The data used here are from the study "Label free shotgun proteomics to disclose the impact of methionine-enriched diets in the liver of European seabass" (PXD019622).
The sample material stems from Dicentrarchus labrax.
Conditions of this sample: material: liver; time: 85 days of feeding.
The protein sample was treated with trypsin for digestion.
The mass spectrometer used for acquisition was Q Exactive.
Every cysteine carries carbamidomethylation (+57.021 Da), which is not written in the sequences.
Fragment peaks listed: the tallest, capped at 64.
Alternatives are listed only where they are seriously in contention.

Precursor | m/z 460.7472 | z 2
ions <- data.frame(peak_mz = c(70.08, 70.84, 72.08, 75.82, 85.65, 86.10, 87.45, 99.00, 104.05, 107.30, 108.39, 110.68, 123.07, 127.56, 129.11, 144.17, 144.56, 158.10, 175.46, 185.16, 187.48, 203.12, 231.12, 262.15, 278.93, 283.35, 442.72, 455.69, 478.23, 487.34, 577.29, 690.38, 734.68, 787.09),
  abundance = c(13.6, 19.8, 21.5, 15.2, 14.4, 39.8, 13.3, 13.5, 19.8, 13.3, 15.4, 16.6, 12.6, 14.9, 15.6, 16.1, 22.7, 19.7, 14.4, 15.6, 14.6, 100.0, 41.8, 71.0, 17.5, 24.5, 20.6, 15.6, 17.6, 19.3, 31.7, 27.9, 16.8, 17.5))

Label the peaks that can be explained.
ion	m/z
y2	262.15
y4	478.23
y5	577.29
y6	690.38
b2	231.12
a2	203.12
imm. V	72.08
imm. L/I	86.10
imm. M	104.05
imm. R	129.11

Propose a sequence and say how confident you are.
MVIVTDSR
Estimated confidence: almost certain

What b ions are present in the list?
b2.

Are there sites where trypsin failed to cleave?
No site was missed.